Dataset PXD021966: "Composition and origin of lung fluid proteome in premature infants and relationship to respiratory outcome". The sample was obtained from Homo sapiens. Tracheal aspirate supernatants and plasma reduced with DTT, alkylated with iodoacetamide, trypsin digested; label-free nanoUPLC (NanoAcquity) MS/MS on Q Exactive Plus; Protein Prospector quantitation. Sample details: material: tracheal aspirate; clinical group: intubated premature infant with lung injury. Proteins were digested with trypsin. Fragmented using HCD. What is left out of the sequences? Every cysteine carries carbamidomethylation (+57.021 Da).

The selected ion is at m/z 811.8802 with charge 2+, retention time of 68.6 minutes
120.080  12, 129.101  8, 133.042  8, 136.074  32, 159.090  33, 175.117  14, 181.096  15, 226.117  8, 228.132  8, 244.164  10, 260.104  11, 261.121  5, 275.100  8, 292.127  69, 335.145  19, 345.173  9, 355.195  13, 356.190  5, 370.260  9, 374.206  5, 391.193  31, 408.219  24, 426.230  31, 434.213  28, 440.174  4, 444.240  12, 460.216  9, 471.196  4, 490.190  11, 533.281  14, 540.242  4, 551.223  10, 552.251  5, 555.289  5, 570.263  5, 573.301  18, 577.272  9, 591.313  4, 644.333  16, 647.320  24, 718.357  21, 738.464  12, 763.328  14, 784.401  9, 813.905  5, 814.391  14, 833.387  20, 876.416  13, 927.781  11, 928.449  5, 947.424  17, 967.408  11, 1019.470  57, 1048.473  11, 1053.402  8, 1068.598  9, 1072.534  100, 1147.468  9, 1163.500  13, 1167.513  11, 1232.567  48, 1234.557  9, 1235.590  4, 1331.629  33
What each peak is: 175.117 [y1 +R]; 335.145 [y2 +C]; 577.272 [y4 +IE]; 763.328 [y6 +AD]; 876.416 [y7 +L]; 1072.534 [y9 +PV]; 1232.567 [y10 +C]; 1331.629 [y11 +V]; 292.127 [b2 +YQ]; 391.193 [b3 +V]; 551.223 [b4 +C]; 275.100 [b2-NH3]; 133.042 [C(cam) immonium]; 136.074 [Y immonium]
Peptide candidates:
- YQVCPVLADIECR: secure, 99%
Mods: only the fixed ones
Formula: C69H111N19O22S2
Monoisotopic mass: 1621.7592 Da
Matched intensity: 40%
Cleavages seen: 8 of 12
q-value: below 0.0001
Species: Homo sapiens
Order taken from the database: Y1-Q2, P5-V6, A8-D9, I10-E11